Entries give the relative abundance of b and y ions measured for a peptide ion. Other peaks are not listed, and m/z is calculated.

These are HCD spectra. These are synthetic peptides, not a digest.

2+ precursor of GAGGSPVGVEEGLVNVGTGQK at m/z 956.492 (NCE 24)
147.113[3] <y1>
243.109[1] <b4>
275.171[1] <y2>
330.141[9] <b5>
332.193[6] <y3>
427.194[2] <b6>
433.241[4] <y4>
490.262[24] <y5>
526.262[16] <b7>
583.283[3] <b8>
589.330[7] <y6>
665.354[3] <y13++>
682.352[16] <b9>
703.373[23] <y7>
791.925[100] <y16++>
802.442[12] <y8>
811.394[6] <b10>
835.441[15] <y17++>
863.952[2] <y18++>
892.463[10] <y19++>
915.526[3] <y9>
927.981[1] <y20++>
940.437[6] <b11>
972.547[19] <y10>
997.458[2] <b12>
1101.590[15] <y11>
1110.543[5] <b13>
1209.611[9] <b14>
1230.632[40] <y12>
1323.654[2] <b15>
1329.701[7] <y13>
1386.722[37] <y14>
1422.722[7] <b16>
1479.744[1] <b17>
1485.791[3] <y15>
1580.792[1] <b18>
1582.844[18] <y16>
1637.813[1] <b19>
1765.871[1] <b20>

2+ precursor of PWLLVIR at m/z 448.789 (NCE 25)
175.119[5] <y1>
284.139[52] <b2>
288.203[3] <y2>
387.271[11] <y3>
397.223[13] <b3>
400.263[1] <y6++>
500.355[35] <y4>
510.307[3] <b4>
609.376[2] <b5>
613.440[100] <y5>
722.460[1] <b6>
799.519[44] <y6>

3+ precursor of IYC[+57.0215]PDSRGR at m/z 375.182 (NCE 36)
175.119[10] <y1>
194.624[1] <y3++>
232.140[16] <y2>
238.140[100] <y4++>
277.155[2] <b2>
295.654[7] <y5++>
344.180[32] <y6++>
388.242[1] <y3>
424.196[33] <y7++>
475.274[14] <y4>
505.727[12] <y8++>
590.300[3] <y5>
687.353[9] <y6>